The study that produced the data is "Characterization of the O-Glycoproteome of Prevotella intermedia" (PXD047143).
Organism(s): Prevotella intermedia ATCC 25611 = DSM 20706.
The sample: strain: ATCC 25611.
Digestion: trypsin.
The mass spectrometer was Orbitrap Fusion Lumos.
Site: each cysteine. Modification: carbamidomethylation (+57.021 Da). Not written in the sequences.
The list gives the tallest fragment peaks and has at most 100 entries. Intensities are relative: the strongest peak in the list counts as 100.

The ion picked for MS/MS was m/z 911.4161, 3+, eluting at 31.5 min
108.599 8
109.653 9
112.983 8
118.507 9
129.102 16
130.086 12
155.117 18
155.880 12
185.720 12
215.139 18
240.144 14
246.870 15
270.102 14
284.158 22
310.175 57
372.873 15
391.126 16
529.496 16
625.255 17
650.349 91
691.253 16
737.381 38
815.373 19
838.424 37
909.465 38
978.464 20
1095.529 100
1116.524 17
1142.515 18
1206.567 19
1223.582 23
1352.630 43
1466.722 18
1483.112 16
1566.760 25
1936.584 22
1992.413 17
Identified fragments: 129.102 y1-H2O, 130.086 y1-NH3, 215.139 internal IT, 284.158 b3-H2O, 310.175 y2, 391.126 internal M(+15.99)NE, 650.349 y5, 737.381 y6, 838.424 y7, 909.465 y8, 1095.529 y10, 1142.515 y20^2+, 1206.567 y11-NH3, 1223.582 y11, 1352.630 y12, 1566.760 y14
Hits:
  LSTM(+15.99)NESNCITLEQGEATSPKDYK: fairly high
Calculated mass: 2731.2317 Da
Explained intensity: 65%
Backbone bonds with an ion: 10 of 23
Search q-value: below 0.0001
Neutral mass: 2731.226 Da
Order taken from the database: L1-M4, N5-I10, T11-L12, G15-E16, P20-D22, Y23-K24